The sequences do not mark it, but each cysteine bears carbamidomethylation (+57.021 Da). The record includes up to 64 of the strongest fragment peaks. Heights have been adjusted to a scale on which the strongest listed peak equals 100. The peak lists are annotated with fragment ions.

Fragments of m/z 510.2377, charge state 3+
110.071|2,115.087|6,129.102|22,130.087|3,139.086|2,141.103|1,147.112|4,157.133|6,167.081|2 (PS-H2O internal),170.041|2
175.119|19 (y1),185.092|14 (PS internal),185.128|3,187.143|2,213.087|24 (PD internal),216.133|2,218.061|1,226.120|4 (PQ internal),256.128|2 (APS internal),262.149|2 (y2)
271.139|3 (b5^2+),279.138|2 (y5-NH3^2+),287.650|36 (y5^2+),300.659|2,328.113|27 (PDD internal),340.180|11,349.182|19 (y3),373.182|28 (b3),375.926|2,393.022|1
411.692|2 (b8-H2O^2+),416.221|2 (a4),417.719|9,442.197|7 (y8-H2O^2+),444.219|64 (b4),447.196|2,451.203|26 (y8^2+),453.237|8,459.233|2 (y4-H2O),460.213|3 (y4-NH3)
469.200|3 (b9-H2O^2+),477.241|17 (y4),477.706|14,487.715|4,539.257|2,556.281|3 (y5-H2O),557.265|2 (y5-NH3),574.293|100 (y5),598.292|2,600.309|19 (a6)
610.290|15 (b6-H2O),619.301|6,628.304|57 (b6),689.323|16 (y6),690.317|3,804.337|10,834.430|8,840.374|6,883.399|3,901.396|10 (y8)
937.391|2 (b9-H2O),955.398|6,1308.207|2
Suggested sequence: RTDAPSPDDPQSSR, very strong
Modified residues: none; Elemental formula: C60H97N21O26; Explained intensity: 77%; Backbone bonds with an ion: 10 of 13; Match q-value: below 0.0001; Precursor neutral mass: 1527.691 Da; Order taken from the database: R1-D3, P7-D8

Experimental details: Sample source (organism): Trichoplax sp. H2. Sample conditions: material: whole animals. The proteins had been digested by trypsin. Measured on Q Exactive (HCD).